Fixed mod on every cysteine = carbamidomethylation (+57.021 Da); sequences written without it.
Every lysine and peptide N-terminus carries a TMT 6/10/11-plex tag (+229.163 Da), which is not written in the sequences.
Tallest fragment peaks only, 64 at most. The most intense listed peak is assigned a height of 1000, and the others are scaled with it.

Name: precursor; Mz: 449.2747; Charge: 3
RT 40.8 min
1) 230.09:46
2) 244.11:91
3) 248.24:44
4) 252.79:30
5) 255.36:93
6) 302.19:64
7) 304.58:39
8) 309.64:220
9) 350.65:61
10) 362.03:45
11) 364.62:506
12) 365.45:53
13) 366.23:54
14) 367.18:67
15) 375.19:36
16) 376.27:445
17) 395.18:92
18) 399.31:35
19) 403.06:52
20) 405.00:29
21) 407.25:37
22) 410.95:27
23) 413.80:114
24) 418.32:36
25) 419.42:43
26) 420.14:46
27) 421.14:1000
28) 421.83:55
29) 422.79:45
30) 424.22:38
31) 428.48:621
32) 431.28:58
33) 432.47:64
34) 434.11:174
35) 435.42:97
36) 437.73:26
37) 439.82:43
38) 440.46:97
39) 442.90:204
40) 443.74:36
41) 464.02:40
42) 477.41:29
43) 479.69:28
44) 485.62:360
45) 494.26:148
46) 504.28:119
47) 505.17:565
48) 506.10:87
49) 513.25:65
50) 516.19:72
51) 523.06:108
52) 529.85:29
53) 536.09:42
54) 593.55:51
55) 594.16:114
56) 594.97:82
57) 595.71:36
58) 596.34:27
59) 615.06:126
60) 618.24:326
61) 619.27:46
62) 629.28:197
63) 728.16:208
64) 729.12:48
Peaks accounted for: y1 +K 376.27 | y2 +E 505.17 | y3 +L 618.24 | y3 2+ 309.64 | y6 2+ +QQI 494.26 | b3 +EQQ 615.06 | b4 +I 728.16 | b4 2+ 364.62 | b5 2+ +L 421.14 | b6 2+ +E 485.62 | y2 isotope 506.10 | y3 isotope 619.27 | b4 isotope 729.12
Suggested sequence: EQQILEK (prob. 0.45); else EQQLIEK (prob. 0.45); else something else (prob. 0.10)
These differ only by I and L, which have the same mass.
Measured neutral mass: 1344.802 Da

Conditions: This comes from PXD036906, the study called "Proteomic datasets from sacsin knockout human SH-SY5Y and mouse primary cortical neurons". Organism(s): Mus musculus. Protease used: trypsin. Fragmentation technique: CID. Fragments were measured at unit resolution, so match them within 0.5 m/z.